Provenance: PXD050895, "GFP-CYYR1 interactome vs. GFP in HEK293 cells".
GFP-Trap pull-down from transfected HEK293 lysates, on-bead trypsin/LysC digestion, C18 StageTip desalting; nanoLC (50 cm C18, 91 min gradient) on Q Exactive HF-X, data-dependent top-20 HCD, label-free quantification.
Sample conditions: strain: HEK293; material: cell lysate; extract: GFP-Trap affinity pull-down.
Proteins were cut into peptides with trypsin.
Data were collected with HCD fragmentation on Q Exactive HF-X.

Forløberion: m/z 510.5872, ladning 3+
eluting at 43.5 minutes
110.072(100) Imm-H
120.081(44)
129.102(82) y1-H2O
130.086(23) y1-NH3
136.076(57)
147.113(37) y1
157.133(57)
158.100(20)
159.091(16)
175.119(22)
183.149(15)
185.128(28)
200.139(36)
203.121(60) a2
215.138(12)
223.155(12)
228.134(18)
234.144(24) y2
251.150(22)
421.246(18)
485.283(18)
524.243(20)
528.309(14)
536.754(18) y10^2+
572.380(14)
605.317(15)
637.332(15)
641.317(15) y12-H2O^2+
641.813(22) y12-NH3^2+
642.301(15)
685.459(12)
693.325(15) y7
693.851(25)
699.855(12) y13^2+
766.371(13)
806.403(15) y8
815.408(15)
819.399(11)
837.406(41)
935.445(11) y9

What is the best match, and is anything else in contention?
MVQVHELGCEGISK
Match probability: 99%
Probably co-isolated: ALAELGYER (2+), giving 175.119 [y1]; 185.128 [b2]; 524.243 [y4]; 637.332 [y5]; 766.371 [y6]; 837.406 [y7]